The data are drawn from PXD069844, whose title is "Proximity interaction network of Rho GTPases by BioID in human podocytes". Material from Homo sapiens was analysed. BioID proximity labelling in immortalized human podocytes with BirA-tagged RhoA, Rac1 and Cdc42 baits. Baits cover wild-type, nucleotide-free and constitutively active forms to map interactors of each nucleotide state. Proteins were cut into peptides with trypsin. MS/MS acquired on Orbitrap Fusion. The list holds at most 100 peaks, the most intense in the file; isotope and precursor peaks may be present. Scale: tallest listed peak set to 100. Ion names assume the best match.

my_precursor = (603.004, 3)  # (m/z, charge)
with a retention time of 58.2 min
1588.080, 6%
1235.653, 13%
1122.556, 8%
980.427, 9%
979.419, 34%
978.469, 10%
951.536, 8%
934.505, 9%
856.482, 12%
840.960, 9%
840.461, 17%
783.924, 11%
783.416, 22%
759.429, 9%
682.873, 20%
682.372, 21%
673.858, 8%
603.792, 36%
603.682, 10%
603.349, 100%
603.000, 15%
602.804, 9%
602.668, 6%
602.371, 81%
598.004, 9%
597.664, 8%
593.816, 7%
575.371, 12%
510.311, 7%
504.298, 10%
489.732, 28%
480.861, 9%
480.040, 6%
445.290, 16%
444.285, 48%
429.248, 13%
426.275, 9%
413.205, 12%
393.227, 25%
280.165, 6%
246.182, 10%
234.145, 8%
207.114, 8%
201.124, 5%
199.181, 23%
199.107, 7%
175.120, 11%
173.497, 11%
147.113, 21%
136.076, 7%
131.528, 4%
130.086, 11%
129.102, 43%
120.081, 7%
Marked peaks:
* 147.113 = y1
* 246.182 = y2
* 444.285 = y4
* 759.429 = y7
* 856.482 = y8
* 783.416 = y14²⁺
* 951.536 = b8
* 682.372 = b12²⁺
* 129.102 = y1-H2O
* 130.086 = y1-NH3
* 426.275 = y4-H2O
* 510.311 = b4-NH3
* 934.505 = b8-NH3
* 673.858 = b12-NH3²⁺
* 413.205 = int PTVD
* 445.290 = y4+i
* 682.873 = b12²⁺+i
* 783.924 = y14²⁺+i
What it could be:
1. KLERPPETPTVDPTVK	probable
Theoretical neutral mass: 1805.9887 Da | Matched intensity: 34% | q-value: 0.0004 | Observed mass: 1805.990 Da